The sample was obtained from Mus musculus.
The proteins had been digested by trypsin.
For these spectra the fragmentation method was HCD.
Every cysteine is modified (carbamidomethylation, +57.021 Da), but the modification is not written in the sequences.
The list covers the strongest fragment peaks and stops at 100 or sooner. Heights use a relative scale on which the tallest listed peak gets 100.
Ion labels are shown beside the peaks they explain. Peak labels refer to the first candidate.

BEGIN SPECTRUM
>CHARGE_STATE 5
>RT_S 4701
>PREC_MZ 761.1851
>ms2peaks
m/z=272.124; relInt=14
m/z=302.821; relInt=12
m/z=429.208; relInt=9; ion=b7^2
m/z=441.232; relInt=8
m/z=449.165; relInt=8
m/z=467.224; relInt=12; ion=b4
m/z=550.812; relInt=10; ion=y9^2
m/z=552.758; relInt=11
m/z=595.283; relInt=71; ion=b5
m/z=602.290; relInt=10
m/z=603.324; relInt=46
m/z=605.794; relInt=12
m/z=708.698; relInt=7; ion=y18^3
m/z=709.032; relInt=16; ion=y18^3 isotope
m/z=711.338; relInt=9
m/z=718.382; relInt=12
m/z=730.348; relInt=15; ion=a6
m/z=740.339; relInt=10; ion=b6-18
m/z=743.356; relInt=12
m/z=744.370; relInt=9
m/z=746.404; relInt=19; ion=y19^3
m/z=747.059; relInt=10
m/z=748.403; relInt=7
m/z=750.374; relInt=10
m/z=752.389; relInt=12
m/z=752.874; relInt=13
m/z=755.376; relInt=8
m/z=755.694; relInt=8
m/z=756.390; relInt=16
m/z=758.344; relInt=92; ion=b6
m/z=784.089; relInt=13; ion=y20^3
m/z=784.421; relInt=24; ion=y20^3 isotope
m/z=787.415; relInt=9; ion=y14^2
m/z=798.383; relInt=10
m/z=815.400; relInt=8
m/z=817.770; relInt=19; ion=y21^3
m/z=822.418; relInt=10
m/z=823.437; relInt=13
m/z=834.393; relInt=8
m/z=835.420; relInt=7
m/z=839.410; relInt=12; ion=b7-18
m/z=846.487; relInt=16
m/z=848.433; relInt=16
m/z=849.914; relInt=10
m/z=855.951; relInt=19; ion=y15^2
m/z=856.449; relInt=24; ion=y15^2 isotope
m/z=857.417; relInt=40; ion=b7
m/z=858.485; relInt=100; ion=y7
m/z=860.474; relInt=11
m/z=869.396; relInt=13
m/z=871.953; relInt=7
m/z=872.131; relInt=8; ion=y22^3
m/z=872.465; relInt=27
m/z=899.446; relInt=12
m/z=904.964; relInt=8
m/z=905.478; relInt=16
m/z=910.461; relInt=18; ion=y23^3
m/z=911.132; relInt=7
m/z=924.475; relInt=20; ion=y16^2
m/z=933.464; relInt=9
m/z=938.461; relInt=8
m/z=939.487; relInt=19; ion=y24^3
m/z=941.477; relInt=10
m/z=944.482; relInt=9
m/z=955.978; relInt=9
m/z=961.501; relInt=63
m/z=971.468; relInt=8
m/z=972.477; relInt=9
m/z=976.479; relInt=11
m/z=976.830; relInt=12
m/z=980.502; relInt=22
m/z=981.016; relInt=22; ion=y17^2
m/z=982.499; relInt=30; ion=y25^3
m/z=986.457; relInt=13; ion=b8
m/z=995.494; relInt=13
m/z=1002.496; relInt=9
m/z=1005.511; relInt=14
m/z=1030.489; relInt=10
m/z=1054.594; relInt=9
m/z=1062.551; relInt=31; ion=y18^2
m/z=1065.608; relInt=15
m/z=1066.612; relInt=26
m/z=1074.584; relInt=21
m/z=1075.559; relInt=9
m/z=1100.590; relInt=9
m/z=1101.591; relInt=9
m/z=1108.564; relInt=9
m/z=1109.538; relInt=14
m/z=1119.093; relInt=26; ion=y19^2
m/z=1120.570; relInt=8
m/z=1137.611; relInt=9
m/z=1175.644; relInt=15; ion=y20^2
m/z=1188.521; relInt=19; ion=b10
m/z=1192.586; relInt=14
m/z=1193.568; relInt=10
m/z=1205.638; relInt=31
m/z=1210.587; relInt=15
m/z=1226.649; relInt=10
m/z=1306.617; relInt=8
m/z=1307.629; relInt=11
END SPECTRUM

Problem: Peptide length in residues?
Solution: 32 residues.

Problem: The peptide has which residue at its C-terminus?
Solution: R (arginine).

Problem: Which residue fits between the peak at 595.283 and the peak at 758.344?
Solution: They sit 163.061 apart, and that matches tyrosine (Y) (residue mass 163.063).

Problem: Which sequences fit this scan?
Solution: HTLDQYVESDYTLLYLHHGLTSDNKPSLSWLR (very high, 99%)

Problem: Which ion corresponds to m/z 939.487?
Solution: m/z 939.487 corresponds to y24^3, i.e. the last 24 residues (SDYTLLYLHHGLTSDNKPSLSWLR), charge 3+.

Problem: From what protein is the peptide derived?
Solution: Rho GTPase-activating protein 1 (Arhgap1, Q5FWK3), residues 110 to 141.

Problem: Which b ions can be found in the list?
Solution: b4, b5, b6, b7, b8 and b10.

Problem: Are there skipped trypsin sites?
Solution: There are none.